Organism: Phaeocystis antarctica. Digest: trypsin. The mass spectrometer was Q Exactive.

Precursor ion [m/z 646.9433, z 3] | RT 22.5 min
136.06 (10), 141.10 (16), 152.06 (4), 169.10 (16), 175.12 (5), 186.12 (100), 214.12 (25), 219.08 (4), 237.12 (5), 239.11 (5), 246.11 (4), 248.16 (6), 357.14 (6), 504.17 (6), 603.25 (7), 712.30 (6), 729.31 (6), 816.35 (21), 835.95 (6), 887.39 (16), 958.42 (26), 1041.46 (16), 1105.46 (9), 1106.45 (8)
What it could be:
1. NVESSAM(ox)VM(ox)AASNDDHTK - 90%
Modifications: oxidation on M7 and oxidation on M9 | Calculated monoisotopic mass: 1937.8095 Da | Mass error: -0.7 ppm | Cleavages seen: 7 of 17 | Protein match: tRNA-binding domain-containing protein (PANT1444_LOCUS9047, A0A7S0HMM9) | Taxon: Phaeocystis antarctica
Labelled peaks: {"248.16": "y2", "729.31": "y6", "816.35": "y7", "887.39": "y8", "958.42": "y9", "1105.46": "y10", "214.12": "b2", "1041.46": "y10-CH4SO", "1106.45": "b11-NH3", "186.12": "a2", "219.08": "int AM(ox)", "246.11": "int SSA"}